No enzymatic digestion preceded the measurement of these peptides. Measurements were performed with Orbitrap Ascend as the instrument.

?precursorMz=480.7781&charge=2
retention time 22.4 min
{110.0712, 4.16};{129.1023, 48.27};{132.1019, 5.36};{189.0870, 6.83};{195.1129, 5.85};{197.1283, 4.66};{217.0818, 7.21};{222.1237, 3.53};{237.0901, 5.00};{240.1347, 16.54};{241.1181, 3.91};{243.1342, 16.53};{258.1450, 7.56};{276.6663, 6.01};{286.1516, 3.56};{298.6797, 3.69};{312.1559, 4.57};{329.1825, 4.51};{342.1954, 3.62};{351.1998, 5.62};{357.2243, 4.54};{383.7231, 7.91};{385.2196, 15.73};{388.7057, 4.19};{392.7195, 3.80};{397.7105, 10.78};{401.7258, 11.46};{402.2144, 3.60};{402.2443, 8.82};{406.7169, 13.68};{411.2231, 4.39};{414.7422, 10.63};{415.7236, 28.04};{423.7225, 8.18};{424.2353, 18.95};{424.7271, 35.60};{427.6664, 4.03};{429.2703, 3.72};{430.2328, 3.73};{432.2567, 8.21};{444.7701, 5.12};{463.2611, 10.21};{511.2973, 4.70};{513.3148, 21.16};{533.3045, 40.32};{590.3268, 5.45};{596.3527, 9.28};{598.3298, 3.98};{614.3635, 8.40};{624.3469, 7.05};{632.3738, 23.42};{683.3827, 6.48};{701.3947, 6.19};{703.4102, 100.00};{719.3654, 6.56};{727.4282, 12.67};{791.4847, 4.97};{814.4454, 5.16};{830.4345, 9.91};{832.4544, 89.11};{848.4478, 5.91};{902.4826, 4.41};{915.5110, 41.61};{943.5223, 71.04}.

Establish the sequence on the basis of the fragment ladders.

Converting the precursor at m/z 480.7781 (2+) to neutral mass gives 959.542 Da.

From the C-terminus, the y series, with water plus one proton (19.018) as its origin:
y1 132.1019: +113.0841 = L/I
y ion 432.2567: +300.1548 = unidentified residues
y ion 533.3045: +101.0478 = T
y ion 632.3738: +99.0693 = V
y ion 703.4102: +71.0364 = A
y ion 832.4544: +129.0442 = E
Gap from the last y ion to MH+: 128.09 = K

b series from the N-terminal end, starting value H+ (1.007):
b2 258.1450: +257.1377 = a gap that fits E + K, or R + T (order open)
b3 329.1825: +71.0375 = A

Sequence with mass gaps: KEAVT[300.1548 Da]L. L stands for leucine or isoleucine, which have the same mass.

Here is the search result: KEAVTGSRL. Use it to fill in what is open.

- GSR: calculated 300.155, observed 300.1548
Whole peptide: calculated 959.540 Da, measured 959.542.

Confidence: very strong, 99%
Fragment ions:
132.1019,y1
240.1347,b2-H2O
241.1181,b2-NH3
258.1450,b2
312.1559,b3-NH3
329.1825,b3
357.2243,y3-H2O
406.7169,b8-NH3++
411.2231,b4-NH3
432.2567,y4
533.3045,y5
614.3635,y6-H2O
632.3738,y6
703.4102,y7
814.4454,y8-H2O
832.4544,y8
Probable co-eluting peptide: REVKTSEL [z=2] - b2 286.1516, b3 385.2196, b4 513.3148, b6 701.3947, b7 830.4345